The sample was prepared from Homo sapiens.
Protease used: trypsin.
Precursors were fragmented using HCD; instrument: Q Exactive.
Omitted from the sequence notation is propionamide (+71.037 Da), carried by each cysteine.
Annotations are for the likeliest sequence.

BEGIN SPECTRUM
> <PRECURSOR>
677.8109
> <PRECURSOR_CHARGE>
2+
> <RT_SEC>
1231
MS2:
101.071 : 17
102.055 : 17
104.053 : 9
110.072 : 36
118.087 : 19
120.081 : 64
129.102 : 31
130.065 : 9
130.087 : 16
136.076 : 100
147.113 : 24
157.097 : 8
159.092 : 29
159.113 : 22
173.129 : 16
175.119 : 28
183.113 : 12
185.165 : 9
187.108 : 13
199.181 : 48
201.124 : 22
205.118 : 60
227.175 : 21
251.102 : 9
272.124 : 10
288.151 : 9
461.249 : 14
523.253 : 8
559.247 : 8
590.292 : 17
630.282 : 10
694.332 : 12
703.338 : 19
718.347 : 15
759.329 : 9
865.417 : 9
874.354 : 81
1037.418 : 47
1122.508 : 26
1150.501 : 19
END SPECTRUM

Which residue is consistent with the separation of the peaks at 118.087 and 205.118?
The gap is 87.031, which matches serine (S), residue mass 87.032.

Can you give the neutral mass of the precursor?
Computed: 1353.607 Da. Method: (m/z − 1.00728) × 2.

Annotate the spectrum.
immonium E = 102.055, immonium M = 104.053, y(1) = 118.087, immonium Y = 136.076, int LS-CO = 173.129, int LS-H2O = 183.113, y(2)-H2O = 187.108, int LS = 201.124, y(2) = 205.118, b(2) = 288.151, b(4) = 559.247, b(5) = 630.282, b(6) = 759.329, b(7) = 874.354, b(8) = 1037.418, a(9) = 1122.508, b(9) = 1150.501

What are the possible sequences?
RMPCAEDYLSV
Match confidence: 99%